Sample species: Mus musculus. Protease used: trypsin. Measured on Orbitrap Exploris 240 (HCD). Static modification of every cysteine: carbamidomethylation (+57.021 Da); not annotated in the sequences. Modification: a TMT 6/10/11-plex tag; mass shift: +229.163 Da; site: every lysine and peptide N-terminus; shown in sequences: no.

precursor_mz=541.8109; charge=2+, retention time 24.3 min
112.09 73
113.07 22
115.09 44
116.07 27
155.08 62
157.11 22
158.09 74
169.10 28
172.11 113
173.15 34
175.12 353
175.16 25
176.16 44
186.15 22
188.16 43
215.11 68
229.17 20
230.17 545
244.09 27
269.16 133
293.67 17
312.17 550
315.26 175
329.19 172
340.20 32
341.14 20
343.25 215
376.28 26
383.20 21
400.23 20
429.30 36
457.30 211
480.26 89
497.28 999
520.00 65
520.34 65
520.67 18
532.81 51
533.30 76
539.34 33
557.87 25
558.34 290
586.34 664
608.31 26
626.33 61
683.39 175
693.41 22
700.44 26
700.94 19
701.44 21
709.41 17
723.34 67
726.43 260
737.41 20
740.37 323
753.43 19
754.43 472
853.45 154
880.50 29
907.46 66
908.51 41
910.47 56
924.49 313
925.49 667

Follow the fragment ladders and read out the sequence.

For precursor m/z 541.8109 and charge 2+: neutral mass 1081.607 Da.

y-ion series, C-terminus onward, starting at 19.018 (water plus a proton):
y1 175.12: +156.10 = R
y3 329.19: +154.07 = perhaps G + P (order unknown)
y4 400.23: +71.04 = A
y5 497.28: +97.05 = P
y6 626.33: +129.05 = E
y7 740.37: +114.04 = N
Going from the last y ion to the whole peptide (MH+): 342.24 = L/I with the terminal +229.16

b ladder, read from the N-terminal end, beginning with a proton (1.007):
b1 343.25: +342.24 = L/I with the terminal +229.16
b2 457.30: +114.05 = N
b3 586.34: +129.04 = E
b4 683.39: +97.05 = P
b5 754.43: +71.04 = A
b7 908.51: +154.08 = perhaps G + P (order unknown)
How far from the last b ion to MH+ minus water? 156.09 = R

The steps fix LNEPA{154.08}R, where a mass stands for residues that they leave open. Each L may be isoleucine.

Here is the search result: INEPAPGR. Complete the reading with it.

The gap of 154.08 is PG, calculated 154.074.
Peptide mass: 1081.608 Da (calculated).

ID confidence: 99%
Marked peaks:
- imm. R-NH3, 112.09
- internal PG, 155.08
- y1-H2O, 157.11
- y1-NH3, 158.09
- internal PA, 169.10
- y1, 175.12
- y2-NH3, 215.11
- intact tag, 230.17
- internal NE, 244.09
- y3-NH3, 312.17
- a1, 315.26
- y3, 329.19
- internal NEP, 341.14
- b1, 343.25
- y4-NH3, 383.20
- y4, 400.23
- a2, 429.30
- b2, 457.30
- y5-NH3, 480.26
- y5, 497.28
- p-H2O(2+), 532.81
- p-NH3(2+), 533.30
- a3, 558.34
- b3, 586.34
- y6-H2O, 608.31
- y6, 626.33
- b4, 683.39
- y7-NH3, 723.34
- a5, 726.43
- b5-NH3, 737.41
- y7, 740.37
- b5, 754.43
- a7, 880.50
- b7, 908.51